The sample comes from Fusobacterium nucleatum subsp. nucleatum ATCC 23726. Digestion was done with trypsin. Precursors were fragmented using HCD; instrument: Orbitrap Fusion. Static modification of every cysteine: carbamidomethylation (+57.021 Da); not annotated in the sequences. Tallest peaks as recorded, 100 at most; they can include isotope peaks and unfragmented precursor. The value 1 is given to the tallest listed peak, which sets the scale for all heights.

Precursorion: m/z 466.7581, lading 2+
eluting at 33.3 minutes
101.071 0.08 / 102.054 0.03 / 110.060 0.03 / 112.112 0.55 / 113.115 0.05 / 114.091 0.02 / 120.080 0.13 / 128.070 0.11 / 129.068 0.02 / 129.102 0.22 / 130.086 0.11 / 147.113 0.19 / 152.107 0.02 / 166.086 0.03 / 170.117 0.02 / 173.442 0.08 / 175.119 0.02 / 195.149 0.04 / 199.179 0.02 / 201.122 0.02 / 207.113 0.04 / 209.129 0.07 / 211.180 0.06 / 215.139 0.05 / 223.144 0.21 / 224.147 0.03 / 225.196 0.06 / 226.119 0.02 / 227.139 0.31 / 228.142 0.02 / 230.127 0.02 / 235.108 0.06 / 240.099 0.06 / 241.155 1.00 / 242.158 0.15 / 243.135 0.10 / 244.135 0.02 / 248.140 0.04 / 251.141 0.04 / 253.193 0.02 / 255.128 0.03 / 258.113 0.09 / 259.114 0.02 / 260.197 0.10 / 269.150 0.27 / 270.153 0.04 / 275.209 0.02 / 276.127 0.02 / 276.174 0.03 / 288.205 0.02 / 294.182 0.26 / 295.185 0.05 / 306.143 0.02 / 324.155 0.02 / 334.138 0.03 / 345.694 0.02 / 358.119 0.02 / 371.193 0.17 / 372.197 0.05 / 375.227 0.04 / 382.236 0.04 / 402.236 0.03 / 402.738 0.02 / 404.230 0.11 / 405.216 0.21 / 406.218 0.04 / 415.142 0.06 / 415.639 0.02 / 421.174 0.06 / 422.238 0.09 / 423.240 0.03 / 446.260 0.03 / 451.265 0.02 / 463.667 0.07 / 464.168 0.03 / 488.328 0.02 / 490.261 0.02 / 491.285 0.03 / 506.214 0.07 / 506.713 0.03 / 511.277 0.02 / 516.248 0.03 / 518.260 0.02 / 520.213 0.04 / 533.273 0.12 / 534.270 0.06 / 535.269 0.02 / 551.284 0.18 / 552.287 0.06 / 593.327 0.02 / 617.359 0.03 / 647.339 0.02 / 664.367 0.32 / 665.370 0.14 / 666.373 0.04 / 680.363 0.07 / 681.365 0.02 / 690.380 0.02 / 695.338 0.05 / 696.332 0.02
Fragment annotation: nothing assigned
Candidate peptides: unknown
Precursor neutral mass: 931.502 Da